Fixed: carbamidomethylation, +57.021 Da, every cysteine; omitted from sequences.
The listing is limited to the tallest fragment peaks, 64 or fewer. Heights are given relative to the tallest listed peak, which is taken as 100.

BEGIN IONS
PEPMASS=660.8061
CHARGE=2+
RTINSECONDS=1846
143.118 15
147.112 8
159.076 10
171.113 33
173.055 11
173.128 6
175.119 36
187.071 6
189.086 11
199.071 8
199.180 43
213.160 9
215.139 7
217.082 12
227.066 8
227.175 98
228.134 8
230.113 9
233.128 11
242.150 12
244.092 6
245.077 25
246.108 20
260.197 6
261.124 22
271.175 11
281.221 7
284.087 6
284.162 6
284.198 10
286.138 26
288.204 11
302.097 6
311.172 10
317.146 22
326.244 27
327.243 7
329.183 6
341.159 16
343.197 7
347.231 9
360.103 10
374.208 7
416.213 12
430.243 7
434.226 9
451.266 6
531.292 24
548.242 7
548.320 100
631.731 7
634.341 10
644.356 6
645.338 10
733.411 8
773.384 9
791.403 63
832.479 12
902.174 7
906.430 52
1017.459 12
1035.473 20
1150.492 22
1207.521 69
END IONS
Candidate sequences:
- LGDEDENPYIR: 99%
PTMs: none
Precursor mass error: -1.3 ppm
Matched intensity: 57%
From protein: Protein DJ-1 (MMYC01_208956, A0A175VSX9)
Position in protein: 190-200
Species: Madurella mycetomatis
Measured neutral mass: 1319.598 Da
Residues whose order the peaks leave open: E6-N7
Ions assigned: a2 = 143.118, b2 = 171.113, internal GD = 173.055, y1 = 175.119, internal DE-CO = 217.082, internal DE-H2O = 227.066, internal PY-CO = 233.128, internal EN = 244.092, internal DE = 245.077, internal PY = 261.124, y2-NH3 = 271.175, internal GDE-H2O = 284.087, b3 = 286.138, y2 = 288.204, internal GDE = 302.097, internal DED = 360.103, internal PYI = 374.208, y3 = 451.266, y4-NH3 = 531.292, y4 = 548.320, y5-NH3 = 645.338, y6 = 791.403, y7 = 906.430, y8-H2O = 1017.459, y8 = 1035.473, y9 = 1150.492, y10 = 1207.521

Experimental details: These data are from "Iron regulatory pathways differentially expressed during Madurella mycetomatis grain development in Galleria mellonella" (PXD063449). organism=Madurella mycetomatis. Experimental condition: strain: MM55; material: mycelia; treatment: iron limitation; time: 7 days; medium: iron-deplete yeast nitrogen base with glucose and glutamine, pH 6.5; extract: SDS lysate, FASP tryptic digest. Proteins were digested with trypsin. Instrument: Q Exactive (fragmentation by HCD).